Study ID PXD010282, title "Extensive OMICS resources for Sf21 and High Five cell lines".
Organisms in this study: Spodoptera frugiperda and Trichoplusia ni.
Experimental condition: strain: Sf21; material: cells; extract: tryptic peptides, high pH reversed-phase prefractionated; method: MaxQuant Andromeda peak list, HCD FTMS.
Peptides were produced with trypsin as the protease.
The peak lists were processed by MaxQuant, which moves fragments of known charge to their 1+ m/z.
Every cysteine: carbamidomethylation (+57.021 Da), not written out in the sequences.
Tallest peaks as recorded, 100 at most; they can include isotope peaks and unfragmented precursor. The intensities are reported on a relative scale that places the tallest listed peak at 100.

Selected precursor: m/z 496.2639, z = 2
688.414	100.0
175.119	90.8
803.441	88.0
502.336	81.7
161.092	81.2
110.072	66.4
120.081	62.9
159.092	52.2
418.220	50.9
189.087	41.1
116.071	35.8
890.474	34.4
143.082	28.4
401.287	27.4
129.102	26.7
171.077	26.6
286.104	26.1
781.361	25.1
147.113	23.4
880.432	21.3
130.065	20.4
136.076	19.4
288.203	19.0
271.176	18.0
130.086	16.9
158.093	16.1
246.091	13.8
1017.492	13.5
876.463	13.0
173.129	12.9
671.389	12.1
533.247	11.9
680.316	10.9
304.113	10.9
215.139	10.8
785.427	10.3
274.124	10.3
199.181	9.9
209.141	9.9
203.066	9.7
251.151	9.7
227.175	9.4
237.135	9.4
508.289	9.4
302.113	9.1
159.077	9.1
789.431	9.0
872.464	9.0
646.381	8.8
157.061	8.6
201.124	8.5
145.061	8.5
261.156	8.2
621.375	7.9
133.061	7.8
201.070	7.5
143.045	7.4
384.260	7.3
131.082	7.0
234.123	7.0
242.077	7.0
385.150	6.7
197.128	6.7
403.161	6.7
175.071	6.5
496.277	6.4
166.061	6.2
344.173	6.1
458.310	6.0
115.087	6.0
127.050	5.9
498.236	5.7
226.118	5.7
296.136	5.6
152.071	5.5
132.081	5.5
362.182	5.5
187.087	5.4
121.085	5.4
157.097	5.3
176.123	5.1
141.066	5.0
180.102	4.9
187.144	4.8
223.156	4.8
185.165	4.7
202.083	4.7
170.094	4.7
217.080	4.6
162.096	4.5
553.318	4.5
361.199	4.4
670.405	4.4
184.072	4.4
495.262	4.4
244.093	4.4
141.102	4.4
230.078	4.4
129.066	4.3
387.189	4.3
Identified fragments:
158.093  y1-17
159.092  immonium W
161.092  a2
162.096  a2 M+1
171.077  b2-18
175.071  internal SD-28
175.119  y1
176.123  y1 M+1
187.144  internal TL-28
189.087  b2
197.128  internal TL-18
199.181  internal LL-28
203.066  internal SD
215.139  internal TL
227.175  internal LL
271.176  y2-17
286.104  b3-18
288.203  y2
302.113  internal DW
304.113  b3
384.260  y3-17
385.150  internal DWT-18
401.287  y3
403.161  internal DWT
502.336  y4
670.405  y5-18
671.389  y5-17
688.414  y5
785.427  y6-18
803.441  y6
872.464  y7-18
890.474  y7
Putative peptide: TSDWTLLR
Confidence: 0.99
PTMs: none | Elemental formula: C44H70N12O14 | Bond coverage: 7 of 7 | Neutral mass: 990.513 Da | Residues the ladder does not order: none